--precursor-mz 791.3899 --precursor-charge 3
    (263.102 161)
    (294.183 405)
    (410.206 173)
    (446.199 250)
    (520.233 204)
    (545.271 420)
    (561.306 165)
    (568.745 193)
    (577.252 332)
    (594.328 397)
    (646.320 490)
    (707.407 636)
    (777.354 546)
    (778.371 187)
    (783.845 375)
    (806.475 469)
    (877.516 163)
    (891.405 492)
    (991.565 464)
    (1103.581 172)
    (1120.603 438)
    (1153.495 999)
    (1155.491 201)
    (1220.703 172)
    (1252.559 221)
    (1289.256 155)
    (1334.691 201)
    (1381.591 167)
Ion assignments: int. FD at 263.102; y2 at 294.183; b4 at 446.199; b5 at 545.271; b10-NH3++ at 568.745; b10++ at 577.252; y5 at 594.328; b6 at 646.320; y6 at 707.407; b7 at 777.354; b14++ at 783.845; y7 at 806.475; y8 at 877.516; b8 at 891.405; y9 at 991.565; y10-NH3 at 1103.581; y10 at 1120.603; b10 at 1153.495; b11 at 1252.559; y12 at 1334.691; b12 at 1381.591
Call: SRSDVTMNFDVENAVLGKDFK
Probability correct: 99%
Modified residues: none | Molecular formula: C102H162N28O35S | Theoretical neutral mass: 2371.1478 Da | Precursor error: +0.0 ppm | Explained intensity: 86% | Backbone bonds with an ion: 14 of 20 | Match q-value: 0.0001 | Source protein: Coagulation factor XIII A chain (F13a1, Q8BH61) | Position in protein: 515-535 | Neutral mass: 2371.148 Da | Stretches of unproven order: S1-D4, G17-D19, F20-K21

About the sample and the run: Sample source (organism): Mus musculus. Proteins were subjected to digestion with trypsin. Which instrument and fragmentation? Orbitrap Exploris 480 and HCD.